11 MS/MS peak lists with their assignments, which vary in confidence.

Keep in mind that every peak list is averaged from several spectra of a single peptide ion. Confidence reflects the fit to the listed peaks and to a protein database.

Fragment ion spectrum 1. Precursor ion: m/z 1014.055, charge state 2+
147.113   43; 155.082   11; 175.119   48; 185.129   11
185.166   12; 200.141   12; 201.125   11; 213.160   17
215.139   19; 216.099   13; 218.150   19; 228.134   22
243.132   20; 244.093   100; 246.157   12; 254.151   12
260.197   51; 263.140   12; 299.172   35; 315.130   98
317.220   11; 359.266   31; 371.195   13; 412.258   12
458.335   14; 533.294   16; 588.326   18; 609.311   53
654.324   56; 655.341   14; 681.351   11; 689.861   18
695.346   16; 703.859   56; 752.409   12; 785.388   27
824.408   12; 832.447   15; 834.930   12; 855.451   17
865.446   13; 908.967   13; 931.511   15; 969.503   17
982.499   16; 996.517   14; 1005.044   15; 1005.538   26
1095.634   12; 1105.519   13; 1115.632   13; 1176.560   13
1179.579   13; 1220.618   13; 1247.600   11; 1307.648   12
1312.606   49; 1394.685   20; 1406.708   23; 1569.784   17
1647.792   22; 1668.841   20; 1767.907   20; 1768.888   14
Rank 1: ALNLQDKQ(+0.98)AIVAEVSEVAK
Confidence in the match: very likely, 90%
Chemical formula: C88H151N23O31
What each peak is: 147.113 (y1) | 185.129 (b2) | 200.141 (y2-H2O) | 201.125 (y2-NH3) | 218.150 (y2) | 299.172 (b3) | 317.220 (y3) | 412.258 (b4) | 533.294 (y5) | 655.341 (b6) | 689.861 (b13-NH3 2+) | 832.447 (y8) | 931.511 (y9) | 1005.044 (parent-H2O 2+) | 1005.538 (parent-NH3 2+) | 1115.632 (y11)
Apparently also in the isolation window: LEQYFDRINQVYVVLK (2+, m/z 1014.05): 243.132 (b2) | 260.197 (y2) | 359.266 (y3) | 371.195 (b3) | 458.335 (y4) | 1179.579 (b9) | 1307.648 (b10) | 1406.708 (b11) | 1569.784 (b12) | 1668.841 (b13) | 1767.907 (b14)

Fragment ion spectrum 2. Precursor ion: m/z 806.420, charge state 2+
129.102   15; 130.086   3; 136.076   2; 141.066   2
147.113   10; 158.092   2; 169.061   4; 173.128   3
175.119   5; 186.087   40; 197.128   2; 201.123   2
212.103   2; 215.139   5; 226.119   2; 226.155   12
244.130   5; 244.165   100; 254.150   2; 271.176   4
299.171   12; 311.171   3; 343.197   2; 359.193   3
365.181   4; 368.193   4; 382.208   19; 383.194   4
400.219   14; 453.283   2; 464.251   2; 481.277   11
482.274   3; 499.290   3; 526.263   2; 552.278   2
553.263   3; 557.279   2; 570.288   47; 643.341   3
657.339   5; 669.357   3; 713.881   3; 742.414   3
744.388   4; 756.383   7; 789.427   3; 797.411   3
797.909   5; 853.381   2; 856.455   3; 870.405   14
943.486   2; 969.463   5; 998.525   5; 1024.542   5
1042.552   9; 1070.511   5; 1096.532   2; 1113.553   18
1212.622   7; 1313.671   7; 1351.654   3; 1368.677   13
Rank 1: ANITVN(+0.98)KNSVPNDPK
Confidence in the match: near certain, 99%
Chemical formula: C68H114N20O25
What each peak is: 129.102 (y1-H2O) | 130.086 (y1-NH3) | 147.113 (y1) | 158.092 (a2) | 169.061 (b2-NH3) | 173.128 (internal-TV-CO) | 186.087 (b2) | 197.128 (internal-VP) | 201.123 (internal-TV) | 212.103 (internal-PN) | 215.139 (internal-IT) | 226.155 (y2-H2O) | 244.130 (internal-N(+0.98)K) | 244.165 (y2) | 271.176 (a3) | 299.171 (b3) | 311.171 (internal-VPN) | 343.197 (internal-VN(+0.98)K) | 359.193 (y3) | 382.208 (b4-H2O) | 383.194 (b4-NH3) | 400.219 (b4) | 481.277 (b5-H2O) | 482.274 (b5-H2O 13C) | 499.290 (b5) | 552.278 (y5-H2O) | 553.263 (y5-NH3) | 557.279 (y10 2+) | 570.288 (y5) | 657.339 (y12 2+) | 669.357 (y6) | 713.881 (y13 2+) | 742.414 (b7) | 756.383 (y7) | 797.411 (parent-H2O 2+) | 797.909 (parent-NH3 2+) | 856.455 (b8) | 943.486 (b9) | 998.525 (y9) | 1024.542 (b10-H2O) | 1042.552 (b10) | 1096.532 (y10-NH3) | 1113.553 (y10) | 1212.622 (y11) | 1313.671 (y12) | 1351.654 (b13-NH3) | 1368.677 (b13)

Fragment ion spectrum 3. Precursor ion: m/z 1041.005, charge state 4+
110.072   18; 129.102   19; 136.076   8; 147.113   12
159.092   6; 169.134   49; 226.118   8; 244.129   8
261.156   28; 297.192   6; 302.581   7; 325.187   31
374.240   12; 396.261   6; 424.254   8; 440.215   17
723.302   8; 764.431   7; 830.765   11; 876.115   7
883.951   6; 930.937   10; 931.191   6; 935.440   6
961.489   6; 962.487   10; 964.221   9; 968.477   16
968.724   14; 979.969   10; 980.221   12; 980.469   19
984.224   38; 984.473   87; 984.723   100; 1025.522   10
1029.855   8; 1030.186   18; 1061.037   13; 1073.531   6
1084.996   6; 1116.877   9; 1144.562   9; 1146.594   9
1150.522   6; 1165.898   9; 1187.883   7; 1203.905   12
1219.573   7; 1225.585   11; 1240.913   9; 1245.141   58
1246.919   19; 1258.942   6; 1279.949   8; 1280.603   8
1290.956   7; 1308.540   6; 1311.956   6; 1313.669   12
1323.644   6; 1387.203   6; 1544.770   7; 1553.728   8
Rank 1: AGVPVQDM(+15.99)EMWQFHPTGIAGAGVLVTEGC(+57.02)RGEGGYLLNK
Confidence in the match: toss-up, 50%
Also possible: AGVPVQDMEM(+15.99)WQFHPTGIAGAGVLVTEGC(+57.02)RGEGGYLLNK - toss-up, 45%
What each peak is (best match): 110.072 (immonium H) | 129.102 (y1-H2O) | 136.076 (immonium Y) | 147.113 (y1) | 159.092 (immonium W) | 244.129 (y2-NH3) | 261.156 (y2) | 297.192 (a4) | 325.187 (b4) | 374.240 (y3) | 396.261 (a5) | 424.254 (b5) | 440.215 (internal-PVQD) | 764.431 (y7) | 876.115 (y26 3+) | 961.489 (y18 2+) | 984.224 (y36 4+) | 984.473 (y36 4+ 13C) | 984.723 (y36 4+ 13C2) | 1025.522 (y20 2+) | 1029.855 (y29 3+) | 1030.186 (y29 3+ 13C) | 1061.037 (y21 2+) | 1073.531 (y30 3+) | 1084.996 (b20 2+) | 1203.905 (y33 3+) | 1245.141 (y25 2+) | 1311.956 (y36 3+) | 1313.669 (y26 2+) | 1323.644 (y12) | 1387.203 (y27 2+) | 1553.728 (y14)

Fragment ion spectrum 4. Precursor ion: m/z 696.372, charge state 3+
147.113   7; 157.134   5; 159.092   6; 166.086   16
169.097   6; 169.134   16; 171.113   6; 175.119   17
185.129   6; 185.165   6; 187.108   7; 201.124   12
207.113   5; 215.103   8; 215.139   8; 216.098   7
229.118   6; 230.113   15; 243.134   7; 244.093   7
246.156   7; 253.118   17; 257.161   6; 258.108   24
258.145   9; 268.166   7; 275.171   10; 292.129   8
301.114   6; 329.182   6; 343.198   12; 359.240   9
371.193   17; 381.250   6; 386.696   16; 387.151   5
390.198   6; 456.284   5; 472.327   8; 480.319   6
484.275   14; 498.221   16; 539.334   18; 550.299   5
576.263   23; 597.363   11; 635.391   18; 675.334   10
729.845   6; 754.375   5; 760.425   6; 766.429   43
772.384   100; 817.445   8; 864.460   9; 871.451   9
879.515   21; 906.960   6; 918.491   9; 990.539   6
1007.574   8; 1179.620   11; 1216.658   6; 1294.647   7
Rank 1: AADILLYQTNLVPVGEDQK
Confidence in the match: near certain, 99%
Chemical formula: C93H151N23O31
What each peak is: 147.113 (y1) | 201.124 (internal-DI-CO) | 216.098 (internal-TN) | 229.118 (internal-DI) | 230.113 (a3) | 244.093 (internal-DQ) | 257.161 (y2-H2O) | 258.108 (b3) | 258.145 (y2-NH3) | 275.171 (y2) | 292.129 (internal-YQ) | 329.182 (internal-TNL) | 343.198 (a4) | 371.193 (b4) | 386.696 (y7 2+) | 390.198 (y3) | 456.284 (a5) | 484.275 (b5) | 498.221 (internal-PVGED) | 576.263 (y5) | 597.363 (b6) | 675.334 (y6) | 754.375 (y7-H2O) | 760.425 (b7) | 772.384 (y7) | 871.451 (y8) | 1216.658 (b11)

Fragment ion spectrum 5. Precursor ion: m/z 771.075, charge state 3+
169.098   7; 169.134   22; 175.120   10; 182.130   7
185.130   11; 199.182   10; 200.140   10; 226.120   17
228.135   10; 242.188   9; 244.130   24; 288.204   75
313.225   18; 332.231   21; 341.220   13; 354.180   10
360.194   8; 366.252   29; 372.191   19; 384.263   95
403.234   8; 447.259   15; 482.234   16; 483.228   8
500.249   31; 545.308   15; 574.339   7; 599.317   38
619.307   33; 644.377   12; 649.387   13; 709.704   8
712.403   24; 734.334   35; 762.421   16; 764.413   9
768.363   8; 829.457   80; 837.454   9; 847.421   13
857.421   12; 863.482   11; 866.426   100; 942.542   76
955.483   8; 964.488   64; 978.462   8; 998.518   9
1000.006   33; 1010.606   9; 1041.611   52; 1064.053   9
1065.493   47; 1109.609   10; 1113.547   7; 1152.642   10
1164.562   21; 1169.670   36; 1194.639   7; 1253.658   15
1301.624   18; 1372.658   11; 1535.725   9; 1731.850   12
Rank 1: ALKAPVPVYAHVSMIN(+0.98)GDDGKK
Confidence in the match: near certain, 99%
Chemical formula: C103H167N27O31S
What each peak is: 169.098 (internal-AP) | 185.130 (b2) | 200.140 (internal-KA) | 242.188 (internal-LK) | 313.225 (b3) | 332.231 (y3) | 360.194 (internal-PVY) | 366.252 (b4-H2O) | 384.263 (b4) | 447.259 (y4) | 574.339 (b11 2+) | 619.307 (y6) | 709.704 (y20 3+) | 734.334 (y7) | 768.363 (y14 2+) | 847.421 (y8) | 857.421 (y16-H2O 2+) | 866.426 (y16 2+) | 955.483 (y18-H2O 2+) | 964.488 (y18 2+) | 978.462 (y9) | 1000.006 (y19 2+) | 1010.606 (b10) | 1064.053 (y20 2+) | 1065.493 (y10) | 1164.562 (y11) | 1301.624 (y12) | 1372.658 (y13) | 1535.725 (y14) | 1731.850 (y16)

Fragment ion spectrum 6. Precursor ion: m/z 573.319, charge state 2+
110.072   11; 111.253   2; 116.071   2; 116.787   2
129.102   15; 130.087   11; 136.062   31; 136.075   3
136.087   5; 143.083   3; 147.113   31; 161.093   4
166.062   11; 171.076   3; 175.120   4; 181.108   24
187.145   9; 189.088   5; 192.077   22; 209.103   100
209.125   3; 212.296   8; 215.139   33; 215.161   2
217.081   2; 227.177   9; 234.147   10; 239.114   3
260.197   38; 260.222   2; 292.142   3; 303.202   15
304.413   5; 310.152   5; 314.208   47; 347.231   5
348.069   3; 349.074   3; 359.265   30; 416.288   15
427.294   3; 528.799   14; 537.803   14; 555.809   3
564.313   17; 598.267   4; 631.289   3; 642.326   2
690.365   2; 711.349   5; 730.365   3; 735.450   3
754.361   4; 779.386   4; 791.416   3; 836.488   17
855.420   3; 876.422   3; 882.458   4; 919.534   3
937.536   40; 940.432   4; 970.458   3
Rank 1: AHTTYGVIGVK
Confidence in the match: near certain, 99%
Chemical formula: C52H84N14O15
What each peak is: 110.072 (immonium H) | 129.102 (y1-H2O) | 130.087 (y1-NH3) | 136.075 (immonium Y) | 147.113 (y1) | 181.108 (a2) | 209.103 (b2) | 239.114 (internal-HT) | 292.142 (b3-H2O) | 303.202 (y3) | 310.152 (b3) | 416.288 (y4) | 528.799 (y10-H2O 2+) | 537.803 (y10 2+) | 564.313 (parent-H2O 2+) | 631.289 (b6) | 730.365 (b7) | 735.450 (y7) | 836.488 (y8) | 882.458 (b9-H2O) | 919.534 (y9-H2O) | 937.536 (y9)

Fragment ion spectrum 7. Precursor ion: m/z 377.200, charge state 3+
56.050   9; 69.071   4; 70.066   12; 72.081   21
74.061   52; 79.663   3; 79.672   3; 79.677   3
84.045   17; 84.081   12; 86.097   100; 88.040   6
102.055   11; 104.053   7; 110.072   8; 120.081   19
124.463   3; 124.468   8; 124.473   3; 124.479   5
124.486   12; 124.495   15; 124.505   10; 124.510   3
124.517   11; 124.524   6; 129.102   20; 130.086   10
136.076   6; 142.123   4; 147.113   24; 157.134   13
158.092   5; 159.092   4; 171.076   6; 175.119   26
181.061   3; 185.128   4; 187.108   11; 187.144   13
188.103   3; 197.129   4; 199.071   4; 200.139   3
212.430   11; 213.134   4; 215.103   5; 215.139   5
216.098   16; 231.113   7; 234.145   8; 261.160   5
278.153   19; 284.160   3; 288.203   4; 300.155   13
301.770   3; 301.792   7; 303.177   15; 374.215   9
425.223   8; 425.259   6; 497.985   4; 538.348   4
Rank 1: AIDVIDEAGAR
Confidence in the match: near certain, 99%
Chemical formula: C47H80N14O18
What each peak is: 72.081 (immonium V) | 84.045 (immonium E-H2O) | 86.097 (immonium L/I) | 88.040 (immonium D) | 102.055 (immonium E) | 157.134 (a2) | 158.092 (y1-NH3) | 175.119 (y1) | 185.128 (b2) | 300.155 (b3) | 303.177 (y3) | 374.215 (y4)

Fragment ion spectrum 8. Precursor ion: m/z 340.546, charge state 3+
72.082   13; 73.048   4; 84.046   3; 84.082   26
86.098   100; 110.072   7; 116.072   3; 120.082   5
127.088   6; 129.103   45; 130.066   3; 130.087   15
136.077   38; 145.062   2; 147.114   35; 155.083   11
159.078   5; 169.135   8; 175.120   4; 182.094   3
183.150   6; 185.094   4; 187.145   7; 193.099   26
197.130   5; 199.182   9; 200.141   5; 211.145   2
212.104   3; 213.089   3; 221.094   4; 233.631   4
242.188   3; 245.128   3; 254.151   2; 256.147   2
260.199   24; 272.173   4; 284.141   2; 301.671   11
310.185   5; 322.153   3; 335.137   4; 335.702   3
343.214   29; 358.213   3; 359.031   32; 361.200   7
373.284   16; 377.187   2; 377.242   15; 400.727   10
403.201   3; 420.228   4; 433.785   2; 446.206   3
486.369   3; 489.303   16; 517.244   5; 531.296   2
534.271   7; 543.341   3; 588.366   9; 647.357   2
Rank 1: AKYGNILLK
Confidence in the match: near certain, 99%
Chemical formula: C48H82N12O12
What each peak is: 84.082 (immonium K-NH3) | 86.098 (immonium L/I) | 129.103 (y1-H2O) | 130.087 (y1-NH3) | 136.077 (immonium Y) | 147.114 (y1) | 187.145 (y3 2+) | 193.099 (internal-YG-CO) | 200.141 (b2) | 221.094 (internal-YG) | 242.188 (y2-H2O) | 260.199 (y2) | 335.137 (internal-YGN) | 373.284 (y3) | 403.201 (b4-NH3) | 420.228 (b4) | 486.369 (y4) | 517.244 (b5-NH3) | 534.271 (b5) | 647.357 (b6)

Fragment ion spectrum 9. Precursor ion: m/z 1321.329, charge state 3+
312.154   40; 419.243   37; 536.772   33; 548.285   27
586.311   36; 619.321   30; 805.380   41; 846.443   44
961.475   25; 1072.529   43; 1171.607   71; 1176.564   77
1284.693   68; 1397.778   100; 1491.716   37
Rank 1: AHPVVGDEPVAVILPDVILDEYESDLSQDNLAEMIR
Confidence in the match: very likely, 90%
Chemical formula: C174H277N43O60S
What each peak is: 312.154 (internal-PDV) | 419.243 (y3) | 536.772 (b11 2+) | 548.285 (y4) | 586.311 (b12 2+) | 619.321 (y5) | 805.380 (b8) | 846.443 (y7) | 961.475 (y8) | 1072.529 (b11) | 1171.607 (b12) | 1176.564 (y10) | 1284.693 (b13) | 1397.778 (b14) | 1491.716 (y13)

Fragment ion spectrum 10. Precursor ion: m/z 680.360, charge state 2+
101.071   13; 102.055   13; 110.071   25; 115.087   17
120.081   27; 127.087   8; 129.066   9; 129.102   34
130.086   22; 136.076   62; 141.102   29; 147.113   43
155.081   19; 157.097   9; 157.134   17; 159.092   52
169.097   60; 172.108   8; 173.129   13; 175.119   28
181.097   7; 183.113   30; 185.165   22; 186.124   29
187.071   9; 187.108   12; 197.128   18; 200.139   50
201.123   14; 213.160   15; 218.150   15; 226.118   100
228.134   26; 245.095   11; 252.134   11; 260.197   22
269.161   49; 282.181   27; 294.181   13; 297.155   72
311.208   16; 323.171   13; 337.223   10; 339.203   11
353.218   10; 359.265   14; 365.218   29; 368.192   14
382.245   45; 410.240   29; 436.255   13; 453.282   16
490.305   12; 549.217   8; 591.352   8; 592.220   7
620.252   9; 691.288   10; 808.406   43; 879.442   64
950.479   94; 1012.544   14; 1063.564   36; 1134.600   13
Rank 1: AGPALAAGC(+57.02)TMVLK
Confidence in the match: near certain, 99%
Chemical formula: C58H102N16O17S2
What each peak is: 101.071 (a2) | 129.066 (b2) | 129.102 (y1-H2O) | 130.086 (y1-NH3) | 147.113 (y1) | 226.118 (b3) | 260.197 (y2) | 269.161 (a4) | 282.181 (internal-PAL) | 297.155 (b4) | 339.203 (internal-GPAL) | 353.218 (internal-PALA) | 359.265 (y3) | 382.245 (a5) | 410.240 (b5) | 490.305 (y4) | 591.352 (y5) | 808.406 (y7) | 879.442 (y8) | 950.479 (y9) | 1063.564 (y10) | 1134.600 (y11)

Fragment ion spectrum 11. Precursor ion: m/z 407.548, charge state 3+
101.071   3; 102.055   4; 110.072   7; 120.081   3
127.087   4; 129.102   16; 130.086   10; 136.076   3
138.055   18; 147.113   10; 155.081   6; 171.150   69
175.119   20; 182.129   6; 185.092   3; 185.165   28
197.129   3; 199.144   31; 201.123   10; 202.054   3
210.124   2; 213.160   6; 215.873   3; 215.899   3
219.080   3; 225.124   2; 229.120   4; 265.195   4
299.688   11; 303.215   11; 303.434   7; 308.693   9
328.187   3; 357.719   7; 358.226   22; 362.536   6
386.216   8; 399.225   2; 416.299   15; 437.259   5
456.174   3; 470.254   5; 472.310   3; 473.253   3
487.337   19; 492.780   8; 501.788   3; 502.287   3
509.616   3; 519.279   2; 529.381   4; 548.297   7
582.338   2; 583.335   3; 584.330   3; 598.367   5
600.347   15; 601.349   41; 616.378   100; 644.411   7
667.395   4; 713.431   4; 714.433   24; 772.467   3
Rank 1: AM(+15.99)ETQDIIKR
Confidence in the match: very likely, 90%
Chemical formula: C50H89N15O18S
What each peak is: 101.071 (immonium Q) | 102.055 (immonium E) | 155.081 (b2-CH4SO) | 175.119 (y1) | 219.080 (b2) | 265.195 (y4 2+) | 303.215 (y2) | 386.216 (parent-CH4SO 3+) | 416.299 (y3) | 437.259 (y7 2+) | 492.780 (y8-H2O 2+) | 501.788 (y8 2+) | 502.287 (y8 2+ 13C) | 529.381 (y4) | 644.411 (y5) | 772.467 (y6)

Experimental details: Sample species: Escherichia coli. Tandem mass spectra were obtained by HCD.